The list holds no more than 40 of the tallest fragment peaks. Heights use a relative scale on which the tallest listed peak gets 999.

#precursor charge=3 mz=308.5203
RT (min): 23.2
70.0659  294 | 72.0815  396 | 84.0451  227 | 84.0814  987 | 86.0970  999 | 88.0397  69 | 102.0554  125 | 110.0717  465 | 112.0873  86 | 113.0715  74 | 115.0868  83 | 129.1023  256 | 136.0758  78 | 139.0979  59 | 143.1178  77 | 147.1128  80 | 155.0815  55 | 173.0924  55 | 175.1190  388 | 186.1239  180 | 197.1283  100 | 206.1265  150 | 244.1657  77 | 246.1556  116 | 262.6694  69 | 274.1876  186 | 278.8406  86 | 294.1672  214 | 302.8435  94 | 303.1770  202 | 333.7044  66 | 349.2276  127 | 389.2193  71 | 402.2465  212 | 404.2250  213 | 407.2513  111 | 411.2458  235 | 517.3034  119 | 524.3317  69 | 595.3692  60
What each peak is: immonium V at 72.0815, immonium E-H2O at 84.0451, immonium K-NH3 at 84.0814, immonium L/I at 86.0970, immonium E at 102.0554, immonium H at 110.0717, immonium R-NH3 at 112.0873, y1 at 175.1190, y3^2 at 206.1265, y4^2 at 262.6694, y2 at 274.1876, precursor-NH3^3 at 302.8435, y6^2 at 333.7044, y7-H2O^2 at 389.2193, y3 at 411.2458, y4 at 524.3317, y5 at 595.3692
Interpretation: KEAALHVR (firm, 99%)
Mods: none
Chemical formula: C40H70N14O11
Monoisotopic mass: 922.5348 Da
Share of listed intensity explained: 61%
Cleavages seen: 6 of 7
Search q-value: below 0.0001

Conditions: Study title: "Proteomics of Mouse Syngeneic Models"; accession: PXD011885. This sample is of Mus musculus origin. Experimental condition: strain: LLCsr; tumor type: lung cancer; extract: membrane-enriched fraction. Proteolysis: trypsin. Data were collected with HCD fragmentation on Q Exactive.